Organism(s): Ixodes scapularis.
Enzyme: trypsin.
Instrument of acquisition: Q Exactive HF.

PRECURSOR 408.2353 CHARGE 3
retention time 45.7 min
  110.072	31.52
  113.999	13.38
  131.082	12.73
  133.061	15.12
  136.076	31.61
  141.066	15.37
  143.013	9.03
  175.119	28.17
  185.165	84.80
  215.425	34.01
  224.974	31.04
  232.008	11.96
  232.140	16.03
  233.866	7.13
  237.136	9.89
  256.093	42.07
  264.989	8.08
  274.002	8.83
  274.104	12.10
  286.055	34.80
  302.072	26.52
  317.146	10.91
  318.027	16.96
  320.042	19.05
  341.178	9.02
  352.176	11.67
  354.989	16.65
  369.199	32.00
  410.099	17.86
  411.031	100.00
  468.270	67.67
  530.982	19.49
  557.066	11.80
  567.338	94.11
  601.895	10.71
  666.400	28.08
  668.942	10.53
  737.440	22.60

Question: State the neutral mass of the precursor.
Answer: 1221.684 Da, from (m/z − 1.00728) × 3.

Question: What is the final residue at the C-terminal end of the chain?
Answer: R = arginine.

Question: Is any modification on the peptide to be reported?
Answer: No, none.

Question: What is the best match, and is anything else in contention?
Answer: LVGTDAVVVHGR
Reliability: 99%

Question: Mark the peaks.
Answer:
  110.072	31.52 imm H
  113.999	13.38 unknown
  131.082	12.73 unknown
  133.061	15.12 unknown
  136.076	31.61 unknown
  141.066	15.37 unknown
  143.013	9.03 unknown
  175.119	28.17 y1
  185.165	84.80 a2
  215.425	34.01 unknown
  224.974	31.04 unknown
  232.008	11.96 unknown
  232.140	16.03 y2
  233.866	7.13 unknown
  237.136	9.89 int VH
  256.093	42.07 int GTD-H2O
  264.989	8.08 unknown
  274.002	8.83 unknown
  274.104	12.10 int GTD
  286.055	34.80 unknown
  302.072	26.52 unknown
  317.146	10.91 unknown
  318.027	16.96 unknown
  320.042	19.05 unknown
  341.178	9.02 unknown
  352.176	11.67 y3-NH3
  354.989	16.65 unknown
  369.199	32.00 y3
  410.099	17.86 unknown
  411.031	100.00 unknown
  468.270	67.67 y4
  530.982	19.49 unknown
  557.066	11.80 unknown
  567.338	94.11 y5
  601.895	10.71 unknown
  666.400	28.08 y6
  668.942	10.53 unknown
  737.440	22.60 y7

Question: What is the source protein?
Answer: Putative heat shock protein (A0A4D5RNQ8), residues 154 to 165; it is shared, with other genes numbering 1.